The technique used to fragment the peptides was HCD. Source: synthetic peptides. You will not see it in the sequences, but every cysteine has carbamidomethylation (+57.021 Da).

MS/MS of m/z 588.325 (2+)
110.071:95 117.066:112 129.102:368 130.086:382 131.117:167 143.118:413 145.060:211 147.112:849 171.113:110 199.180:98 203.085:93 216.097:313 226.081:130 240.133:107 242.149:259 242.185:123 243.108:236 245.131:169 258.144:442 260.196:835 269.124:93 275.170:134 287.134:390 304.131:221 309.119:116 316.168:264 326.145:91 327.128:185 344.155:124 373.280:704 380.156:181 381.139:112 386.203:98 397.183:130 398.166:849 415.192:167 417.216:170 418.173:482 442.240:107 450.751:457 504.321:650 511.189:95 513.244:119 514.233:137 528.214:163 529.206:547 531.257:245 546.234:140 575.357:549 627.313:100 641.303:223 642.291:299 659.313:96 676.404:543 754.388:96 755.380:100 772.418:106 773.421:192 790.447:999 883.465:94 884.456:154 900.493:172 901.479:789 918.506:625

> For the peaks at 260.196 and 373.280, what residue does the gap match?
gap=113.084; residue=leucine or isoleucine (L/I); residue mass=113.084

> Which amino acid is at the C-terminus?
Lysine, K.

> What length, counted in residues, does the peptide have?
The peptide has 11 residues.

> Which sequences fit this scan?
SGIQNTAMLLK 0.99

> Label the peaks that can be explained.
| m/z | ion |
|---|---|
| 147.112 | y1 |
| 260.196 | y2 |
| 373.280 | y3 |
| 504.321 | y4 |
| 575.357 | y5 |
| 676.404 | y6 |
| 790.447 | y7 |
| 918.506 | y8 |
| 145.060 | b2 |
| 258.144 | b3 |
| 386.203 | b4 |
| 129.102 | y1-H2O |
| 130.086 | y1-NH3 |
| 242.185 | y2-H2O |
| 773.421 | y7-NH3 |
| 900.493 | y8-H2O |
| 901.479 | y8-NH3 |
| 450.751 | y8-H2O++ |
| 240.133 | b3-H2O |
| 117.066 | a2 |
| 143.118 | int. GI-CO |
| 171.113 | int. GI |
| 203.085 | int. AM |
| 216.097 | int. NT |
| 242.149 | int. IQ |
| 243.108 | int. QN |
| 245.131 | int. ML |
| 269.124 | int. NTA-H2O |
| 287.134 | int. NTA |
| 304.131 | int. TAM |
| 316.168 | int. AML |
| 326.145 | int. QNT-H2O |
| 344.155 | int. QNT |
| 415.192 | int. QNTA |
| 417.216 | int. TAML |
| 418.173 | int. NTAM |

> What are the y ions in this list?
y1, y2, y3, y4, y5, y6, y7 and y8.

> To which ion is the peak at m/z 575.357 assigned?
For m/z 575.357, the assignment is y5: the last 5 residues (AMLLK), charge 1+.

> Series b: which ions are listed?
b2, b3 and b4.